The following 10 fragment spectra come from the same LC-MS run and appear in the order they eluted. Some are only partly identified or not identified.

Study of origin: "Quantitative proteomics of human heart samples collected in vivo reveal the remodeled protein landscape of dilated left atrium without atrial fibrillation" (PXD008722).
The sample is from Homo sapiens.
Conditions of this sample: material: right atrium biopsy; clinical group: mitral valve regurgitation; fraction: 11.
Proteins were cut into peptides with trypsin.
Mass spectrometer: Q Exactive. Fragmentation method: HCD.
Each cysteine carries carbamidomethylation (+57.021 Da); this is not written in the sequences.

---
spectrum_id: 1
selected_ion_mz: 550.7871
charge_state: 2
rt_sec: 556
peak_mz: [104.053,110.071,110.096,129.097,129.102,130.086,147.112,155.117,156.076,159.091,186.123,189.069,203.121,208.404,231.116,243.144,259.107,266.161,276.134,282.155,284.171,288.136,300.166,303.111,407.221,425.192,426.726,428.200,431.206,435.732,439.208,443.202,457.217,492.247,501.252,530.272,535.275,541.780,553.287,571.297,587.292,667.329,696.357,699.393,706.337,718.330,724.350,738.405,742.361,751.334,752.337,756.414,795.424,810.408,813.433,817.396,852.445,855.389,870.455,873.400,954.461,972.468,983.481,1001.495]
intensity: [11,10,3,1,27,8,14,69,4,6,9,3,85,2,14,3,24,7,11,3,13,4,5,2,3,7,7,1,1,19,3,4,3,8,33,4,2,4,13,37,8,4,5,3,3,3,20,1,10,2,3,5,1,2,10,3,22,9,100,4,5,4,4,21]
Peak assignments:
m/z 147.112: y1 +K
m/z 284.171: y2 +H
m/z 571.297: y4 +PW[+3.9949]
m/z 699.393: y5 +K
m/z 756.414: y6 +G
m/z 813.433: y7 +G
m/z 407.221: y7++
m/z 870.455: y8 +G
m/z 435.732: y8++
m/z 1001.495: y9 +M
m/z 501.252: y9++
m/z 231.116: b2 +VM
m/z 288.136: b3 +G
m/z 530.272: b6 +GGK
m/z 817.396: b8 +PW[+3.9949]
m/z 954.461: b9 +H
m/z 129.102: y1-H2O
m/z 130.086: y1-NH3
m/z 266.161: y2-H2O
m/z 457.217: y3-NH3
m/z 553.287: y4-H2O
m/z 203.121: a2
m/z 541.780: precursor-H2O++
m/z 186.123: GK internal
m/z 189.069: MG internal
m/z 243.144: GGK internal
m/z 300.166: GGGK internal
m/z 303.111: MGGG internal
m/z 425.192: PW[+3.9949]H internal
m/z 104.053: immonium M
m/z 110.071: immonium H
m/z 159.091: immonium W
Peptide candidates:
1. VMGGGKPW[+3.9949]HK	fairly high, 90%
Molecular formula: C49H77N15O12S; Mass error: -0.0 ppm; Observed mass: 1099.560 Da

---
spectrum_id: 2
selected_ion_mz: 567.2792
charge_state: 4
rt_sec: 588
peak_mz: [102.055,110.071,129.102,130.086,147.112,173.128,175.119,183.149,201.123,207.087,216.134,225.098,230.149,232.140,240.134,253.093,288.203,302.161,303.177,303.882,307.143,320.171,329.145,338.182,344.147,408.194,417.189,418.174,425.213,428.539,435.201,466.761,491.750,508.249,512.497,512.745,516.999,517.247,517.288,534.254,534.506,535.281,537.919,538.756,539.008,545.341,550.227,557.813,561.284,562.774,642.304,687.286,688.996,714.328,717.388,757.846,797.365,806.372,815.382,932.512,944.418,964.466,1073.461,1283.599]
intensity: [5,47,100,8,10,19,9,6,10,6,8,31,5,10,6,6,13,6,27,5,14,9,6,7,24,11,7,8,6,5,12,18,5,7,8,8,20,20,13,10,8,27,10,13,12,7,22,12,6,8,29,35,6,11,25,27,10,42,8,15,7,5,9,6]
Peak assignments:
m/z 147.112: y1 +K
m/z 307.143: y2 +C
m/z 435.201: y3 +Q
m/z 550.227: y4 +D
m/z 687.286: y5 +H
m/z 344.147: y5++
m/z 815.382: y6 +K
m/z 408.194: y6++
m/z 944.418: y7 +E
m/z 1073.461: y8 +E
m/z 1283.599: y10 +PL
m/z 642.304: y10++
m/z 428.539: y10+++
m/z 714.328: y12++ +GS
m/z 757.846: y13++ +S
m/z 806.372: y14++ +P
m/z 537.919: y14+++
m/z 964.466: y17++ +STK
m/z 688.996: y18+++ +H
m/z 516.999: y18++++
m/z 538.756: y19++++ +S
m/z 201.123: b2 +LS
m/z 338.182: b3 +H
m/z 425.213: b4 +S
m/z 491.750: b10++
m/z 129.102: y1-H2O
m/z 130.086: y1-NH3
m/z 417.189: y3-H2O
m/z 418.174: y3-NH3
m/z 797.365: y6-H2O
m/z 320.171: b3-H2O
m/z 508.249: b5-H2O
m/z 173.128: a2
m/z 562.774: precursor-NH3++++
m/z 207.087: SH-H2O internal
m/z 225.098: SH internal
m/z 230.149: TK internal
m/z 253.093: HD internal
m/z 329.145: PSGS internal
m/z 102.055: immonium E
m/z 110.071: immonium H
m/z 517.247: y18++++ 13C
m/z 539.008: y19++++ 13C
Peptide candidates:
1. LSHSTKPSGSPLEEKHDQCK at M+1	high, 99%
Molecular formula: C94H153N29O34S; Observed mass: 2265.088 Da (M+1 peak)

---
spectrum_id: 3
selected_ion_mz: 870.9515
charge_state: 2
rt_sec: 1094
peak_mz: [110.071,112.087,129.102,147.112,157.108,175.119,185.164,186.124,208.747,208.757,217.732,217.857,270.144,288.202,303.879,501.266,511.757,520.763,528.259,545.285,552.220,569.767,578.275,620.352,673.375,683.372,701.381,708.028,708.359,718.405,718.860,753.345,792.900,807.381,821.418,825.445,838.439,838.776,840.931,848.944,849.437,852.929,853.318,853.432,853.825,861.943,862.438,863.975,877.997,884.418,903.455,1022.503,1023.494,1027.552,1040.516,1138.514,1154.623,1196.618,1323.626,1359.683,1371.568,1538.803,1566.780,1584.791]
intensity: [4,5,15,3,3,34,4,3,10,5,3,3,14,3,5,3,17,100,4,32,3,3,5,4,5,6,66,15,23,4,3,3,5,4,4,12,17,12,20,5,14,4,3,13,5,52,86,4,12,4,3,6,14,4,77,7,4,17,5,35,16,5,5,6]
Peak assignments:
m/z 175.119: y1 +R
m/z 288.202: y2 +L
m/z 545.285: y4 +PC
m/z 838.439: y6 +HR
m/z 578.275: y8++ +DW[+15.9949]
m/z 821.418: y13++
m/z 701.381: b7
m/z 903.455: b8 +W[+15.9949]
m/z 1040.516: b9 +H
m/z 520.763: b9++
m/z 1196.618: b10 +R
m/z 1566.780: b13 +PCL
m/z 157.108: y1-H2O
m/z 528.259: y4-NH3
m/z 1138.514: y8-NH3
m/z 569.767: y8-NH3++
m/z 1323.626: y10-NH3
m/z 718.860: y11-NH3++
m/z 270.144: b3-H2O
m/z 683.372: b7-H2O
m/z 1022.503: b9-H2O
m/z 1023.494: b9-NH3
m/z 511.757: b9-H2O++
m/z 861.943: precursor-H2O++
m/z 862.438: precursor-NH3++
m/z 186.124: GK internal
m/z 110.071: immonium H
m/z 112.087: immonium R-NH3
Peptide candidates:
1. VTSLGKDW[+15.9949]HRPCLR	medium, 75%
Observed mass: 1739.888 Da

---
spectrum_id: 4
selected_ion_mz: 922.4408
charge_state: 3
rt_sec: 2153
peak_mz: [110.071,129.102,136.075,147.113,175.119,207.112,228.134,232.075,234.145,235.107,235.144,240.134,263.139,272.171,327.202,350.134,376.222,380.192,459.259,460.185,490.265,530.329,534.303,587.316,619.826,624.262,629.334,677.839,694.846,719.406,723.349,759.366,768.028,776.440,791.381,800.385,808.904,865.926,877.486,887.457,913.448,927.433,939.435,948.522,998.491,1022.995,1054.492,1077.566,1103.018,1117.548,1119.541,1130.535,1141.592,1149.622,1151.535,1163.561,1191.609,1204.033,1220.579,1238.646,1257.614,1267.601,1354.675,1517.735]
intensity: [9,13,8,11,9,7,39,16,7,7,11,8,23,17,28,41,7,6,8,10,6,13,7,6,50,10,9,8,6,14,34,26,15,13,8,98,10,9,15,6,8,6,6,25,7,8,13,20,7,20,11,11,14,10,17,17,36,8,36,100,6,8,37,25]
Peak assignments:
m/z 147.113: y1 +K
m/z 530.329: y5
m/z 887.457: y10
m/z 1130.535: y12 +DQ
m/z 1267.601: y13 +H
m/z 1117.548: y22++
m/z 232.075: b2 +AC
m/z 460.185: b4 +VE
m/z 927.433: b9
m/z 939.435: b17++
m/z 129.102: y1-H2O
m/z 998.491: y11-NH3
m/z 110.071: immonium H
Peptide candidates:
1. ACVEAPKGNPICSLHDQGAGGN[+0.9840]GNVLK at M+1	medium, 70%
Observed mass: 2764.301 Da (M+1 peak)

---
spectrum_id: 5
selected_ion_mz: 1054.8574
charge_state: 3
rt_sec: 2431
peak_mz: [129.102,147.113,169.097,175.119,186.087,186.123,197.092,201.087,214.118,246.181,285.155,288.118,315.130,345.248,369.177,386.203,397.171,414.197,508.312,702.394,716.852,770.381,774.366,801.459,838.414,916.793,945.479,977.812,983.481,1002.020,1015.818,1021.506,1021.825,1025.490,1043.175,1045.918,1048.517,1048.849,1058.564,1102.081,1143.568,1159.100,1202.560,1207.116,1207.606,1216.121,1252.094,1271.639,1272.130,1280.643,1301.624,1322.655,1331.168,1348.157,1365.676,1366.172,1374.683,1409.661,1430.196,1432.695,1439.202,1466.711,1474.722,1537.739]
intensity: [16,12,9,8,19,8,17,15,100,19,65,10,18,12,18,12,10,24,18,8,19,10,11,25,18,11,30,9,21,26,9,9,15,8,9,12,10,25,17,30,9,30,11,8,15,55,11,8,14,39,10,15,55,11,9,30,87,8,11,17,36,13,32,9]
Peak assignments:
m/z 147.113: y1 +K
m/z 246.181: y2 +V
m/z 345.248: y3 +V
m/z 508.312: y4 +Y
m/z 702.394: y6 +GH
m/z 801.459: y7 +V
m/z 1432.695: y12
m/z 716.852: y12++
m/z 774.366: y13++ +D
m/z 838.414: y14++ +K
m/z 945.479: y16++ +TI
m/z 1002.020: y17++ +L
m/z 1058.564: y18++ +L
m/z 1102.081: y19++ +S
m/z 1159.100: y20++ +N
m/z 1216.121: y21++ +N
m/z 1280.643: y22++ +E
m/z 1331.168: y23++ +T
m/z 1374.683: y24++ +S
m/z 1439.202: y25++ +E
m/z 1474.722: y26++ +A
m/z 983.481: y26+++
m/z 214.118: b2 +VN
m/z 285.155: b3 +A
m/z 414.197: b4 +E
m/z 129.102: y1-H2O
m/z 1207.116: y21-H2O++
m/z 1207.606: y21-NH3++
m/z 1271.639: y22-H2O++
m/z 1272.130: y22-NH3++
m/z 1322.655: y23-NH3++
m/z 1365.676: y24-H2O++
m/z 1366.172: y24-NH3++
m/z 1430.196: y25-H2O++
m/z 197.092: b2-NH3
m/z 397.171: b4-NH3
m/z 186.123: a2
m/z 386.203: a4
m/z 1048.517: precursor-H2O+++
m/z 1048.849: precursor-NH3+++
m/z 186.087: NA internal
m/z 201.087: AE internal
m/z 288.118: AES internal
m/z 315.130: NAE internal
Peptide candidates:
1. VNAESTENNSLLTIKDACREDVGHYVVK at M+1	high, 99%
Molecular formula: C133H217N39O48S; Observed mass: 3161.550 Da (M+1 peak)

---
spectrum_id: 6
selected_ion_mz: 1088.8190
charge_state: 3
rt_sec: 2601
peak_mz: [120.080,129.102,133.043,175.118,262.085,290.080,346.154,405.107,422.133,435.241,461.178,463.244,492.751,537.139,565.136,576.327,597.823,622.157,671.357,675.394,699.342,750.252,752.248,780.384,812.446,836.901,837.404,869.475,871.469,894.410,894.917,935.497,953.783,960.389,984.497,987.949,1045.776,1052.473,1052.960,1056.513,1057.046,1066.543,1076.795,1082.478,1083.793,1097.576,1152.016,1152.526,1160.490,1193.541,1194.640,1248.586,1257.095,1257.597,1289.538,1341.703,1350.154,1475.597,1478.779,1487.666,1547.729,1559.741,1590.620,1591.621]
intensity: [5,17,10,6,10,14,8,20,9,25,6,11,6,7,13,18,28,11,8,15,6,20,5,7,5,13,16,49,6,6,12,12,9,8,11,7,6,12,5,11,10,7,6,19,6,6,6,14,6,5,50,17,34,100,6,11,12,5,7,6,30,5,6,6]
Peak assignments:
m/z 463.244: y3 +CRK
m/z 576.327: y4 +L
m/z 675.394: y5 +V
m/z 812.446: y6 +H
m/z 869.475: y7 +G
m/z 435.241: y7++
m/z 984.497: y8 +D
m/z 492.751: y8++
m/z 1097.576: y9 +L
m/z 1194.640: y10 +P
m/z 597.823: y10++
m/z 1341.703: y11 +F
m/z 671.357: y11++
m/z 836.901: y14++ +NGC
m/z 894.410: y15++ +D
m/z 1152.016: y20++
m/z 1257.095: y22++ +PL
m/z 290.080: b2 +CE
m/z 405.107: b3 +D
m/z 565.136: b4 +C
m/z 622.157: b5 +G
m/z 750.252: b6 +K
m/z 960.389: b8 +PL
m/z 1160.490: b10 +SI
m/z 1289.538: b11 +E
m/z 1475.597: b13 +AD
m/z 1590.620: b14 +D
m/z 129.102: y1-H2O
m/z 1248.586: y22-NH3++
m/z 133.043: a1
m/z 262.085: a2
m/z 537.139: a4
m/z 1082.478: precursor-NH3+++
m/z 346.154: CGK internal
m/z 461.178: DCGK internal
m/z 120.080: immonium F
m/z 837.404: y14++ 13C
m/z 894.917: y15++ 13C
m/z 1152.526: y20++ 13C
m/z 1257.597: y22++ 13C
m/z 1591.621: b14 13C
Peptide candidates:
1. CEDCGKPLSIEADDNGCFPLDGHVLCRK at M+2	medium, 65%
2. CEDCGKPLSIEADDN[+0.9840]GCFPLDGHVLCRK at M+1	very low, 30%
Observed mass: 3263.435 Da (M+2 peak)

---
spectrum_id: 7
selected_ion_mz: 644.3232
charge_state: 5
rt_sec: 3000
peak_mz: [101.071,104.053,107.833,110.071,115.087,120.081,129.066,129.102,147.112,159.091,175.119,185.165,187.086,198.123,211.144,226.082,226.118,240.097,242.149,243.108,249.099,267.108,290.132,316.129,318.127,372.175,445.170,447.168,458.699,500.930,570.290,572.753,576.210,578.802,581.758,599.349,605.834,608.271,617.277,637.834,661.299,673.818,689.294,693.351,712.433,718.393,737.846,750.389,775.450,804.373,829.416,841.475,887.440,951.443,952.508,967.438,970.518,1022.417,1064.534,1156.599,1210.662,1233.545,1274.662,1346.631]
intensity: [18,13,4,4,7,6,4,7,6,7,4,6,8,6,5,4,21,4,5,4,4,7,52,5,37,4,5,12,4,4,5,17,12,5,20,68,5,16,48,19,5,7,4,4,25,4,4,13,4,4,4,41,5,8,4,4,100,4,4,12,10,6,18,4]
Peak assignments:
m/z 147.112: y1 +K
m/z 804.373: y6
m/z 951.443: y7 +F
m/z 1064.534: y8 +I
m/z 1274.662: y10 +PL
m/z 637.834: y10++
m/z 750.389: y12++ +PQ
m/z 267.108: b2 +EH
m/z 581.758: b11++
m/z 1233.545: b12 +A
m/z 617.277: b12++
m/z 1346.631: b13 +L
m/z 673.818: b13++
m/z 737.846: b14++ +Q
m/z 129.102: y1-H2O
m/z 887.440: y7-CH4SO
m/z 1210.662: y10-CH4SO
m/z 605.834: y10-CH4SO++
m/z 693.351: y11-NH3++
m/z 718.393: y12-CH4SO++
m/z 249.099: b2-H2O
m/z 458.699: b9-H2O++
m/z 572.753: b11-H2O++
m/z 608.271: b12-H2O++
m/z 101.071: immonium Q
m/z 104.053: immonium M
m/z 110.071: immonium H
m/z 120.081: immonium F
Peptide candidates:
1. EHSSLGHADLDALQQNPQPLIFHMEM[+15.9949]LK at M+2	low, 45%
2. EHSSLGHADLDALQQNPQPLIFHM[+15.9949]EMLK at M+2	low, 40%
Observed mass: 3216.580 Da (M+2 peak)

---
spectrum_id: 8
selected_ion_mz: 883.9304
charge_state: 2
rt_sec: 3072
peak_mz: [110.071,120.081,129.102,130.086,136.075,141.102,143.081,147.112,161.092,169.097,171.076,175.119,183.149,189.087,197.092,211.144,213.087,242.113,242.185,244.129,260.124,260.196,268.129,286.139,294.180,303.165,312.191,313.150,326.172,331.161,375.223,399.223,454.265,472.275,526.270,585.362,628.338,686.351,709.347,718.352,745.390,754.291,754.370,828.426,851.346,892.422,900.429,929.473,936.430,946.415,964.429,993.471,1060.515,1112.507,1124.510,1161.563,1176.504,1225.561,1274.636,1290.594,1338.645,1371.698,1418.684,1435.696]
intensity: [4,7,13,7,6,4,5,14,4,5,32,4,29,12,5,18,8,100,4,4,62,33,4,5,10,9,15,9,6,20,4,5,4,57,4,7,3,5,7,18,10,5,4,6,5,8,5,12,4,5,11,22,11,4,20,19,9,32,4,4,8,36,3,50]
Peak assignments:
m/z 147.112: y1 +K
m/z 260.196: y2 +L
m/z 375.223: y3 +D
m/z 472.275: y4 +P
m/z 585.362: y5 +L
m/z 745.390: y6 +C
m/z 892.422: y7 +M[+15.9949]
m/z 993.471: y8 +T
m/z 1124.510: y9 +M
m/z 1225.561: y10 +T
m/z 1338.645: y11 +L
m/z 1435.696: y12 +P
m/z 718.352: y12++
m/z 189.087: b2 +ST
m/z 260.124: b3 +A
m/z 331.161: b4 +A
m/z 129.102: y1-H2O
m/z 130.086: y1-NH3
m/z 242.185: y2-H2O
m/z 454.265: y4-H2O
m/z 828.426: y7-CH4SO
m/z 929.473: y8-CH4SO
m/z 1060.515: y9-CH4SO
m/z 1161.563: y10-CH4SO
m/z 1371.698: y12-CH4SO
m/z 686.351: y12-CH4SO++
m/z 709.347: y12-H2O++
m/z 171.076: b2-H2O
m/z 242.113: b3-H2O
m/z 313.150: b4-H2O
m/z 161.092: a2
m/z 303.165: a4
m/z 141.102: AP-CO internal
m/z 143.081: AA internal
m/z 169.097: AP internal
m/z 183.149: PL-CO internal
m/z 211.144: PL internal
m/z 213.087: PD internal
m/z 244.129: TAA internal
m/z 294.180: PLT-H2O internal
m/z 312.191: PLT internal
m/z 326.172: LPD internal
Peptide candidates:
1. STAAPLTMTM[+15.9949]CLPDLK at M+1	high, 99%
Molecular formula: C74H128N18O25S3; Observed mass: 1765.846 Da (M+1 peak)

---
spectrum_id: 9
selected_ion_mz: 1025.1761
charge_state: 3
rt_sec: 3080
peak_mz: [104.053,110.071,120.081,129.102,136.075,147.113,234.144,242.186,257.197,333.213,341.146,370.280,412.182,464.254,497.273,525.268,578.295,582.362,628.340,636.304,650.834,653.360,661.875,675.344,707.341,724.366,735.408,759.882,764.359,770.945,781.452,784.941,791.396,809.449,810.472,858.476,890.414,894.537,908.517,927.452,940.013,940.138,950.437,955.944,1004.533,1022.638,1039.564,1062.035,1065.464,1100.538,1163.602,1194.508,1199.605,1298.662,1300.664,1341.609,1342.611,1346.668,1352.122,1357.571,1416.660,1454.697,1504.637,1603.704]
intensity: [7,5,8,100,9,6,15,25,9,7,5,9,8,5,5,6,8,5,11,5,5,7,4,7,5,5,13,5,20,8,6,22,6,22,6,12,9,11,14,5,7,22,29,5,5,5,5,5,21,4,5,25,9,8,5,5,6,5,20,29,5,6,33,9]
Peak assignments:
m/z 147.113: y1 +K
m/z 234.144: y2 +S
m/z 333.213: y3 +V
m/z 464.254: y4 +M
m/z 578.295: y5 +N
m/z 707.341: y6 +E
m/z 764.359: y7 +G
m/z 950.437: y8 +W
m/z 1065.464: y9 +D
m/z 1194.508: y10 +E
m/z 1357.571: y11 +Y
m/z 1504.637: y12 +F
m/z 1603.704: y13 +V
m/z 1352.122: y23++
m/z 242.186: b2 +LK
m/z 370.280: b3 +K
m/z 582.362: b5 +PD
m/z 781.452: b7 +QA
m/z 894.537: b8 +I
m/z 1022.638: b9 +K
m/z 661.875: b12++ +GDQ
m/z 735.408: b13++ +F
m/z 784.941: b14++ +V
m/z 858.476: b15++ +F
m/z 940.013: b16++ +Y
m/z 1004.533: b17++ +E
m/z 1062.035: b18++ +D
m/z 129.102: y1-H2O
m/z 653.360: b12-NH3++
m/z 1454.697: b25-H2O++
m/z 257.197: KK internal
m/z 341.146: PDQ internal
m/z 412.182: PDQA internal
m/z 525.268: PDQAI internal
m/z 104.053: immonium M
m/z 120.081: immonium F
m/z 136.075: immonium Y
Peptide candidates:
1. LKKPDQAIKGDQFVFYEDWGENMVSK at M+1	high, 99%
Molecular formula: C140H210N34O42S; Observed mass: 3072.506 Da (M+1 peak)

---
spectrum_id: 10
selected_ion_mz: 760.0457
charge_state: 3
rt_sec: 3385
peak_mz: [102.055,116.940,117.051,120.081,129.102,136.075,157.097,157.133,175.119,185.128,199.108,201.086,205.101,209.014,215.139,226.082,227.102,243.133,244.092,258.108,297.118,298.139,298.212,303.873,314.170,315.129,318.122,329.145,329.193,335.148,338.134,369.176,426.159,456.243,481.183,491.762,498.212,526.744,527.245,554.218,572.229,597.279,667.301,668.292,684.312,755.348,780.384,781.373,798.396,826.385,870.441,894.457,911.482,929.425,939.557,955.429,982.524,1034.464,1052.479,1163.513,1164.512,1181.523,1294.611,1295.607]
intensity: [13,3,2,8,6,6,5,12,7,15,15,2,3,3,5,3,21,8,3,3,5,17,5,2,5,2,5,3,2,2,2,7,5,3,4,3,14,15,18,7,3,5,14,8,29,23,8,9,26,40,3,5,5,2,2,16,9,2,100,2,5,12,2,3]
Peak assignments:
m/z 175.119: y1 +R
m/z 335.148: y2 +C
m/z 498.212: y3 +Y
m/z 597.279: y4 +V
m/z 684.312: y5 +S
m/z 755.348: y6 +A
m/z 826.385: y7 +A
m/z 955.429: y8 +E
m/z 1052.479: y9 +P
m/z 526.744: y9++
m/z 1181.523: y10 +E
m/z 1294.611: y11 +L
m/z 244.092: b2 +EN
m/z 315.129: b3 +A
m/z 572.229: b5 +EQ
m/z 798.396: b7 +LL
m/z 911.482: b8 +I
m/z 982.524: b9 +A
m/z 318.122: y2-NH3
m/z 481.183: y3-NH3
m/z 369.176: y6-H2O++
m/z 1034.464: y9-H2O
m/z 1163.513: y10-H2O
m/z 226.082: b2-H2O
m/z 297.118: b3-H2O
m/z 426.159: b4-H2O
m/z 554.218: b5-H2O
m/z 667.301: b6-H2O
m/z 668.292: b6-NH3
m/z 780.384: b7-H2O
m/z 781.373: b7-NH3
m/z 894.457: b8-NH3
m/z 102.055: a1
m/z 157.133: IA-CO internal
m/z 185.128: IA internal
m/z 199.108: EP-CO internal
m/z 201.086: AE internal
m/z 215.139: LE-CO internal
m/z 227.102: EP internal
m/z 243.133: LE internal
m/z 258.108: EQ internal
m/z 298.139: PEA internal
m/z 298.212: LIA internal
m/z 314.170: ALE internal
m/z 329.145: AEQ internal
m/z 136.075: immonium Y
m/z 527.245: y9++ 13C
m/z 1164.512: y10-H2O 13C
m/z 1295.607: y11 13C
Peptide candidates:
1. ENAEQLLIALEPEAASVYCR at M+2	high, 99%
Molecular formula: C98H158N26O34S; Observed mass: 2277.115 Da (M+2 peak)